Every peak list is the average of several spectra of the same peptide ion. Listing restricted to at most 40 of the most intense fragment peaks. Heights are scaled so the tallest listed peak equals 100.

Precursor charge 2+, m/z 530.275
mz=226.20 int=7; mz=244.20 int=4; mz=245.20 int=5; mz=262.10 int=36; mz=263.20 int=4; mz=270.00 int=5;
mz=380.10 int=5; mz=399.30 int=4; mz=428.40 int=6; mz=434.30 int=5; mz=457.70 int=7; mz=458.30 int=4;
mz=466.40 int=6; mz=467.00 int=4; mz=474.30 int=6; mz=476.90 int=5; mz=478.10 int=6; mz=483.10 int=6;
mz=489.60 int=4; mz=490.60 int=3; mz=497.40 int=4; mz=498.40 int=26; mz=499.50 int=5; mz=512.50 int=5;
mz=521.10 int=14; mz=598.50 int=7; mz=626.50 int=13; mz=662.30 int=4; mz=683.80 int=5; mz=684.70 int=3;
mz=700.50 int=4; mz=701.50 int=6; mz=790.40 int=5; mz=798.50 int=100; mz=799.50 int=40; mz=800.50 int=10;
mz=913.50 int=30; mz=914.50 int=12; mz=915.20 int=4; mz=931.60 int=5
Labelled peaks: {"y2": 262.10, "y4": 434.30, "y7": 790.40, "b3": 399.30, "b5": 626.50, "b7": 798.50, "b8": 913.50, "y2-H2O": 244.20, "y2-NH3": 245.20, "precursor-H2O^2": 521.10, "b7 M+1": 799.50, "b8 M+1": 914.50}
Likeliest peptide: IREQVGDDK
Conf.: 0.99
Calculated mass: 1058.5356 Da; Intensity explained: 62%; Cleavages seen: 5 of 8; Organism: Escherichia coli; Order not shown by the fragments: I1-R2, Q4-V5, G6-D7

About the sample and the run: The specimen is from Escherichia coli. Frag. method: CID. Fragment masses are of low resolution, good to about 0.5 m/z.